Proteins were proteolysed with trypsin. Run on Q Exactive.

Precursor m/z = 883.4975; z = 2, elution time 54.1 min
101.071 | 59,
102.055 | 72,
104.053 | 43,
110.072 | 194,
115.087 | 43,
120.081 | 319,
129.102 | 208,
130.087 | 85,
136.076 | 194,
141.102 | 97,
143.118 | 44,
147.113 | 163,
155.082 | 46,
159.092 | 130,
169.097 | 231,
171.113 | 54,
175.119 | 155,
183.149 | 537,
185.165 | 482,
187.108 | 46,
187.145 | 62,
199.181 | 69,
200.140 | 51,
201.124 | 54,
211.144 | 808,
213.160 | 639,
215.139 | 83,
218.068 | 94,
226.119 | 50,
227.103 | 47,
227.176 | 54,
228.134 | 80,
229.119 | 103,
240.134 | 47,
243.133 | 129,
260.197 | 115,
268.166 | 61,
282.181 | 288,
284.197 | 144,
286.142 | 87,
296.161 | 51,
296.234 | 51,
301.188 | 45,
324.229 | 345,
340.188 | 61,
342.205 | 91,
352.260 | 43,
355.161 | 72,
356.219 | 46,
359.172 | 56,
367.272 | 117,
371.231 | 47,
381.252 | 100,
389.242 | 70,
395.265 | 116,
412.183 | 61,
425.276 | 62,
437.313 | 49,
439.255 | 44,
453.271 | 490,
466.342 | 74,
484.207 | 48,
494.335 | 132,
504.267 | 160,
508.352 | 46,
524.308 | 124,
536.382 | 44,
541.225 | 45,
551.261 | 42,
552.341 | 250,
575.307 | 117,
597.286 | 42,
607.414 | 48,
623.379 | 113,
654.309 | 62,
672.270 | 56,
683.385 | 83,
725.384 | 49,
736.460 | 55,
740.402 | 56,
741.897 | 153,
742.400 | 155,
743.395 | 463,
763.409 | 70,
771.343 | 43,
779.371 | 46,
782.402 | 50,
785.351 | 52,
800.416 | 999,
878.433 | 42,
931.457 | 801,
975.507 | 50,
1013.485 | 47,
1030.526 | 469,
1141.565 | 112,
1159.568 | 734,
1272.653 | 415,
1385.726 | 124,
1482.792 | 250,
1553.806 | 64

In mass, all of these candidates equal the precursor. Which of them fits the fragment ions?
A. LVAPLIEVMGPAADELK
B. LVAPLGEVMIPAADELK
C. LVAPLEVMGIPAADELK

A
Number of matched b and y ions: 20 for A, 15 for B and 16 for C.

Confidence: almost certain
Peak identities: 102.055 = immonium E, 104.053 = immonium M, 129.102 = y1-H2O, 130.087 = y1-NH3, 141.102 = int(AP-CO), 143.118 = int(VA-CO), 147.113 = y1, 155.082 = int(GP), 169.097 = int(AP), 171.113 = int(VA), 183.149 = int(PL-CO), 185.165 = a2, 199.181 = int(LI-CO), 201.124 = int(EV-CO), 211.144 = int(PL), 213.160 = b2, 215.139 = int(IE-CO), 226.119 = int(GPA), 227.176 = int(LI), 229.119 = int(EV), 240.134 = int(PAA), 243.133 = int(IE), 260.197 = y2, 268.166 = int(VAP), 282.181 = int(APL), 284.197 = b3, 324.229 = int(PLI), 342.205 = int(IEV), 355.161 = int(PAAD), 356.219 = int(LIE), 371.231 = y3-H2O, 381.252 = b4, 389.242 = y3, 395.265 = int(APLI), 453.271 = int(PLIE), 466.342 = a5, 484.207 = int(PAADE), 494.335 = b5, 504.267 = y4, 552.341 = int(PLIEV), 575.307 = y5, 597.286 = int(PAADEL), 607.414 = b6, 683.385 = int(PLIEVM), 725.384 = y7-H2O, 736.460 = b7, 741.897 = y14++, 742.400 = y14++ M+1, 743.395 = y7, 782.402 = y8-H2O, 800.416 = y8, 931.457 = y9, 1030.526 = y10, 1141.565 = y11-H2O, 1159.568 = y11, 1272.653 = y12, 1385.726 = y13, 1482.792 = y14